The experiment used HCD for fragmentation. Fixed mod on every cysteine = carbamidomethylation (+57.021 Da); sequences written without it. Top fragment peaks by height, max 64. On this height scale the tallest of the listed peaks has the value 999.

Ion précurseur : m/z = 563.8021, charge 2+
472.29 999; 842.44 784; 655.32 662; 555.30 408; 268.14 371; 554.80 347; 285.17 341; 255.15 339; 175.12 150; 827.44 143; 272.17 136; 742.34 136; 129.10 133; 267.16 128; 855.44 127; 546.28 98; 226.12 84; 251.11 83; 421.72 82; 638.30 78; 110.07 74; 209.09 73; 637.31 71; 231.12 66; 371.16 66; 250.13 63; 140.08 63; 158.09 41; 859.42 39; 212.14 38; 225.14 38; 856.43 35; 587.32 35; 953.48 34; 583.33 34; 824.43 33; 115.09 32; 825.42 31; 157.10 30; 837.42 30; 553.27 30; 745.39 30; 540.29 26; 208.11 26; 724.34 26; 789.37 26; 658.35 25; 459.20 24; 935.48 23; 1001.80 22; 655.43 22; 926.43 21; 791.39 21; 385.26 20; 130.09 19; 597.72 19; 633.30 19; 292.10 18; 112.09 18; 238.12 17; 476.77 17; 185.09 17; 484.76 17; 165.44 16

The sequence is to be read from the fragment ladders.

The precursor ion at m/z 563.8021 carries charge 2+, so its neutral mass is 1125.590 Da.

y ladder, starting at 19.018 for water plus a proton, read from the C-terminus:
y1 175.12: +156.10 = R
y2 272.17: +97.05 = P
y3 385.26: +113.09 = L/I
y4 472.29: +87.03 = S
y5 587.32: +115.03 = D
y6 658.35: +71.03 = A
y7 745.39: +87.04 = S
y8 842.44: +97.05 = P
Step from the last y ion to MH+: 284.16 = possibly Q + R (order not shown)

Reading the b ions from the N-terminus, with a proton (1.007) as the start:
b2 285.17: +284.16 = possibly Q + R (order not shown)
b? 540.29: +255.12 = a gap (residues unknown)
b? 655.32: +115.03 = D
b? 742.34: +87.02 = S
b? 855.44: +113.10 = L/I
What is left from the last b ion to MH+ less water: 253.15 = possibly P + R (order not shown)

From these steps alone: {284.16}PSADSLPR. I and L are not distinguished.

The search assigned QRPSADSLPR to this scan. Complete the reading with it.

284.16 = QR (calculated 284.160)
Total: 1125.589 Da calculated, 1125.590 Da from the precursor.

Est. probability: 99%
Fragment annotation:
112.09	immonium R-NH3
157.10	internal PS-CO
158.09	y1-NH3
175.12	y1
185.09	internal PS
255.15	y2-NH3
267.16	b2-H2O
268.14	b2-NH3
272.17	y2
285.17	b2
371.16	internal PSAD
385.26	y3
421.72	y8^2
472.29	y4
540.29	b5
554.80	precursor-H2O^2
555.30	precursor-NH3^2
587.32	y5
637.31	b6-H2O
638.30	b6-NH3
655.32	b6
658.35	y6
724.34	b7-H2O
742.34	b7
745.39	y7
824.43	y8-H2O
825.42	y8-NH3
827.44	a8
837.42	b8-H2O
842.44	y8
855.44	b8